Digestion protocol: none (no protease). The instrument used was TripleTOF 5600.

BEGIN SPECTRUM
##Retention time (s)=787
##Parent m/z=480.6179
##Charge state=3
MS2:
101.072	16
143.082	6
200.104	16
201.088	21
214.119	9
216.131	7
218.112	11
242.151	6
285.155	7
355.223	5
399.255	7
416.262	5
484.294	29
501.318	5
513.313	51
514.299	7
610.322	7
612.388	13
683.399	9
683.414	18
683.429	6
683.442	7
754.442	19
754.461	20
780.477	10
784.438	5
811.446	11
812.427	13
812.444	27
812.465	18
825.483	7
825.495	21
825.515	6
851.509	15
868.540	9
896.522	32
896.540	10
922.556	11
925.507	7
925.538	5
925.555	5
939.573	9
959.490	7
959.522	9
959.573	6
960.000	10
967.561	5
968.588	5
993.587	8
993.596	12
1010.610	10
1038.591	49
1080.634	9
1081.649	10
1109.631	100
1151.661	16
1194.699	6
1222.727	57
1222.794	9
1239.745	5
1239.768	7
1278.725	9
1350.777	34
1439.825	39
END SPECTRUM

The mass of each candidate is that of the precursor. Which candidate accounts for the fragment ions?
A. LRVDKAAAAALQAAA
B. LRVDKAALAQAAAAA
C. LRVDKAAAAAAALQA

Which one? C, LRVDKAAAAAAALQA.

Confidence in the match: 0.99
Ions assigned: 101.072 imm Q, 143.082 int(AA), 200.104 y2-H2O, 201.088 y2-NH3, 214.119 int(AAA), 218.112 y2, 242.151 int(LQ), 285.155 int(AAAA), 484.294 b4, 612.388 b5, 683.414 b6, 754.461 b7, 811.446 y10-NH3, 825.495 b8, 868.540 a9, 896.540 b9, 939.573 a10, 967.561 b10, 1010.610 a11, 1038.591 b11, 1081.649 a12, 1109.631 b12, 1222.727 b13, 1350.777 b14, 1439.825 prec